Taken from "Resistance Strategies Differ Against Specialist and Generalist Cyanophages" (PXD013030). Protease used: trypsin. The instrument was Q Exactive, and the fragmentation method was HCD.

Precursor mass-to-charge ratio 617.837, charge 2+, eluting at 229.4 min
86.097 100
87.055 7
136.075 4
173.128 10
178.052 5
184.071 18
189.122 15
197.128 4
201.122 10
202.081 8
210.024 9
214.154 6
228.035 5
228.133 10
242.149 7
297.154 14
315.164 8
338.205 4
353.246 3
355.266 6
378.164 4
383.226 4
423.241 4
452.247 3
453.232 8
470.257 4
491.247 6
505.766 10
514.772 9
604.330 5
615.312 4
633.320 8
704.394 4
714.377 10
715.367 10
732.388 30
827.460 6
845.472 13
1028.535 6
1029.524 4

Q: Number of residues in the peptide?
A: The peptide is 11 residues long.

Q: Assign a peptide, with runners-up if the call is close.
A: QLLDYVINSLG
Est. probability: 0.99

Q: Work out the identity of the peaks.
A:
* 86.097 = immonium L/I
* 87.055 = immonium N
* 136.075 = immonium Y
* 173.128 = internal SL-CO
* 184.071 = internal NS-H2O
* 189.122 = y2
* 201.122 = internal SL
* 202.081 = internal NS
* 214.154 = a2
* 228.133 = internal IN
* 242.149 = b2
* 297.154 = internal INS-H2O
* 315.164 = internal INS
* 338.205 = b3-NH3
* 378.164 = internal DYV
* 452.247 = b4-H2O
* 453.232 = b4-NH3
* 470.257 = b4
* 491.247 = internal LDYV
* 615.312 = b5-H2O
* 633.320 = b5
* 704.394 = a6
* 714.377 = b6-H2O
* 715.367 = b6-NH3
* 732.388 = b6
* 827.460 = b7-H2O
* 845.472 = b7
* 1028.535 = b9-H2O
* 1029.524 = b9-NH3

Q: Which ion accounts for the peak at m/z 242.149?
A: Ion: b2. m/z: 242.149. Corresponds to the first 2 residues (QL), charge 1+.

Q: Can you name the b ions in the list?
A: b2, b4, b5, b6 and b7.